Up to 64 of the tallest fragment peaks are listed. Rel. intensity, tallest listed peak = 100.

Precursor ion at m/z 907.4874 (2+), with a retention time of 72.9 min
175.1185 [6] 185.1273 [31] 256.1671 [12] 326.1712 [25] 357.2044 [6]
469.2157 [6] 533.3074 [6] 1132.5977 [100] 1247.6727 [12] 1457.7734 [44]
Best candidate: AIATPLDPSSNTLLSASR
Reliability: good
Modifications: none
Molecular formula: C77H132N22O28
Calculated monoisotopic mass: 1812.9581 Da
Error: +1.2 ppm
Share of listed intensity explained: 90%
Bond coverage: 6 of 17
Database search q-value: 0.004
Protein: Small ribosomal subunit protein RACK1 (GBLP, P25387)
Residues: 20-37
Organism: Chlamydomonas reinhardtii
Measured neutral mass: 1812.960 Da
Specificity: one end was not made by the enzyme
Order taken from the database: A1-I2, P5-D7, P8-L13, L14-S17
Labelled peaks:
175.1185 [6][y1] 185.1273 [31][b2] 256.1671 [12][b3] 326.1712 [25][int. PLD] 357.2044 [6][unassigned]
469.2157 [6][unassigned] 533.3074 [6][y5] 1132.5977 [100][y11] 1247.6727 [12][unassigned] 1457.7734 [44][y14]

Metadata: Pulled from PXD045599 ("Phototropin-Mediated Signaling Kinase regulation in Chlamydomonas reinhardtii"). Derived from Chlamydomonas reinhardtii. The protease here was trypsin. The data come from TripleTOF 5600.